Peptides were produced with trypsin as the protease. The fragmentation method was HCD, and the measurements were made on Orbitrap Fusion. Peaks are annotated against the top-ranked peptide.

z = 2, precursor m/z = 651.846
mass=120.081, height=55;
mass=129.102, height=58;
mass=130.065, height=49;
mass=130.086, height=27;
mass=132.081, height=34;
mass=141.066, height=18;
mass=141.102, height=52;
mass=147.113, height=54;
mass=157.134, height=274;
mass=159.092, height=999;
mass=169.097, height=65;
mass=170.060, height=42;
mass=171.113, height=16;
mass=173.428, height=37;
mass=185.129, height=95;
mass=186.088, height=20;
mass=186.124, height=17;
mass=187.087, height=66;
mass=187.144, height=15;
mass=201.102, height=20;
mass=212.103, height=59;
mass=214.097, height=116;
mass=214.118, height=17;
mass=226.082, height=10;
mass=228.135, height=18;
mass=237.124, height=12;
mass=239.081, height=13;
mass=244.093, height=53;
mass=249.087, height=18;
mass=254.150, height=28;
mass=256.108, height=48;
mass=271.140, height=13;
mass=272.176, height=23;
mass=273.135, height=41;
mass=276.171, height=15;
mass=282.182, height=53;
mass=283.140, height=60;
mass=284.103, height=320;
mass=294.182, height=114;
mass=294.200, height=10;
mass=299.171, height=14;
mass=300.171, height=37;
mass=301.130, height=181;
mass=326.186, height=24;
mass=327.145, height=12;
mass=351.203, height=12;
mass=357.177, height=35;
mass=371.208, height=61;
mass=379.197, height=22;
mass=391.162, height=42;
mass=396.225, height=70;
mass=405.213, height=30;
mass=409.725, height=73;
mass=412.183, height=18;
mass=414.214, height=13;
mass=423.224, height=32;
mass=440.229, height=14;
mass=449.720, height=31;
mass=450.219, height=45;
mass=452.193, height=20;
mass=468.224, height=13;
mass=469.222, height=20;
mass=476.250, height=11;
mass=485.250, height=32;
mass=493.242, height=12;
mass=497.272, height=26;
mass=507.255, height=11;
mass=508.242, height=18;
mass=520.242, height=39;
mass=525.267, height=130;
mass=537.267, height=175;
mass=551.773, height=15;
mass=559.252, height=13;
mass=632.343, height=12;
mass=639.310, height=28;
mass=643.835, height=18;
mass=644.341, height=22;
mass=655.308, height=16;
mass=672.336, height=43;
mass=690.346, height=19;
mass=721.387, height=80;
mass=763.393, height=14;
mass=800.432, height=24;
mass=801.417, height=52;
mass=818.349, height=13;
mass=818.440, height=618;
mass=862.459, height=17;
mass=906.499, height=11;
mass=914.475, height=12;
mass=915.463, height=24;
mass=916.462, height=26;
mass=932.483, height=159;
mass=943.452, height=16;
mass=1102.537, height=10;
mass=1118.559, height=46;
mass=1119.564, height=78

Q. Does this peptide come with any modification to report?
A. The answer is no.

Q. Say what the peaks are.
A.
120.081  imm(F)
129.102  y1-H2O
130.086  y1-NH3
141.102  internal PA-CO
147.113  y1
157.134  a2
159.092  imm(W)
169.097  internal PA
185.129  b2
212.103  internal NP
226.082  internal NE-H2O
228.135  internal IN
244.093  internal NE
272.176  internal LW-CO
273.135  internal WN-CO
276.171  y2-H2O
282.182  internal PAI
283.140  internal NPA
294.182  y2
299.171  internal AIN
300.171  internal LW
301.130  internal WN
357.177  internal INE
371.208  b3
391.162  internal NEF
396.225  internal NPAI
405.213  y3-H2O
409.725  y7(2+)
414.214  internal LWN
423.224  y3
468.224  b4-NH3
469.222  internal WNPA
485.250  b4
520.242  y4-NH3
525.267  internal PAINE
537.267  y4
632.343  y5-H2O
672.336  internal PAINEF
721.387  y6
800.432  y7-H2O
801.417  y7-NH3
818.440  y7
862.459  b8-H2O
914.475  y8-H2O
915.463  y8-NH3
916.462  y8-NH3 13C
932.483  y8
1118.559  y9

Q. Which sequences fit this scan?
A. ALWNPAINEFK [0.99]